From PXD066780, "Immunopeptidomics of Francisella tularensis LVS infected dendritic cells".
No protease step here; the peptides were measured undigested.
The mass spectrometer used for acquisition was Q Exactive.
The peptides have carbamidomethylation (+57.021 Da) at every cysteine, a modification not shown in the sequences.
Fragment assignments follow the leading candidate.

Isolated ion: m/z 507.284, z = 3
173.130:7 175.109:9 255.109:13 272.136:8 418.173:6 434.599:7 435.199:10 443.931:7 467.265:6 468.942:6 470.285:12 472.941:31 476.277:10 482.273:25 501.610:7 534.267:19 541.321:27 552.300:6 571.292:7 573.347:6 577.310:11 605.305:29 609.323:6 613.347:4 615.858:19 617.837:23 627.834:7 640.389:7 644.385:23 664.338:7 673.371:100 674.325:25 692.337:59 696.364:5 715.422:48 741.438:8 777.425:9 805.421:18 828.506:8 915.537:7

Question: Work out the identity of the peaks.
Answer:
b12²⁺	673.371
b6	692.337
y7	715.422
b5	605.305
b6-H2O	674.325
y6	644.385
y12-H2O²⁺	615.858
b4	534.267
b7	805.421
b2-NH3	255.109
internal ARNK	470.285
a5	577.310
b3	435.199
a7	777.425
y2	175.109
y8	828.506
b2	272.136
a6	664.338
precursor-NH3³⁺	501.610
y9	915.537
b11²⁺	609.323
y13³⁺	468.942
b10²⁺	552.300
b3-NH3	418.173
y5	573.347

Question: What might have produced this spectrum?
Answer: DRYVASLAARNKVG
Est. probability: 0.99
Could also be: none